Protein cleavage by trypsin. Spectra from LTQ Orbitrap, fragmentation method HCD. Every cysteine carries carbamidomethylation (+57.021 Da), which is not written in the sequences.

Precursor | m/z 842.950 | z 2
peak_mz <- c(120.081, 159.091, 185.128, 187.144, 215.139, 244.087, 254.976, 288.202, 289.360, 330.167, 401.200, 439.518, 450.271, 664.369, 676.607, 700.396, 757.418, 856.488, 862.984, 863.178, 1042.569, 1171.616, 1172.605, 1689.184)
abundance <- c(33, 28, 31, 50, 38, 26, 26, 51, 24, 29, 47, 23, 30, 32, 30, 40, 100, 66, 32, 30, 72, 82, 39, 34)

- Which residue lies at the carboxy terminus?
  R, that is, arginine.

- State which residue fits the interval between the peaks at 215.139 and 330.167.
  Between the peaks lies a gap of 115.028, matching aspartate (D), for which the residue mass is 115.027.

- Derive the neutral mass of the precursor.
  1683.885 Da = 2 × (m/z − 1.00728).

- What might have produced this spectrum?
  TIDALEWVGPSLDLR
Probability: 0.99
Other possibilities: n/a

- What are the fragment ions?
    757.418 y7
  1171.616 y10
  1042.569 y9
  856.488 y8
  288.202 y2
  187.144 a2
  401.200 b4
  700.396 y6
  215.139 b2
  185.128 int AL
  330.167 b3
  159.091 imm W